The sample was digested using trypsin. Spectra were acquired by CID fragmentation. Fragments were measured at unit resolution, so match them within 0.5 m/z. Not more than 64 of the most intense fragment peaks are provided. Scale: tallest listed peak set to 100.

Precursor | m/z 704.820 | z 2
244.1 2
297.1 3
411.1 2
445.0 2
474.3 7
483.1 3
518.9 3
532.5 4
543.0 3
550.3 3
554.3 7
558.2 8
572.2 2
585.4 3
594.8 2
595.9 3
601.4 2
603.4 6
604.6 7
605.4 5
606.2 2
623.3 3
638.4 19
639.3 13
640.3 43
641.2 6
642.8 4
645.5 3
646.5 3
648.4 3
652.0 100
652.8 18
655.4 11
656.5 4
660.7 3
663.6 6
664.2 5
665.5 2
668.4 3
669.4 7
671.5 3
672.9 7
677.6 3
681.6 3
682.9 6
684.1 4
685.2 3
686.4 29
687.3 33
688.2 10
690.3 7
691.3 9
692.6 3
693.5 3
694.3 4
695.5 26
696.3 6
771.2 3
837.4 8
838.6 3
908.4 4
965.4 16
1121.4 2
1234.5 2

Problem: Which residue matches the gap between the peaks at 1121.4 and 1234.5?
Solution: The distance between the peaks is 113.1, which fits the residue mass of leucine or isoleucine (L/I), 113.1.

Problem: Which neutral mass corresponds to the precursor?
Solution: Evaluating 2 × (m/z − 1.00728) gives 1407.625 Da.

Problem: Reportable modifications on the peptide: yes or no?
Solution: Yes, this peptide has oxidation on M8.

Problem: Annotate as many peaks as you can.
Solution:
b4-H2O+	297.1
y4+	474.3
b6-H2O+	483.1
b7+	572.2
y5-H2O+	585.4
y5+	603.4
y13++	640.3
y6+	690.3
a8+	691.3
prec-H2O++	695.5
y7+	837.4
y8+	908.4
y9+	965.4
b12+	1121.4
b13+	1234.5

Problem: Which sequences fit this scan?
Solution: EAGGEGAM[Oxidation]SESVLR (99%)

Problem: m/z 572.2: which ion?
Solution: Ion: b7+. m/z: 572.2. Corresponds to the first 7 residues (EAGGEGA), charge 1+.

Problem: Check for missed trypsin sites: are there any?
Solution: Zero.

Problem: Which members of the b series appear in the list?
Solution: b7, b12 and b13.

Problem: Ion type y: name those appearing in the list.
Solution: y4, y5, y6, y7, y8, y9 and y13.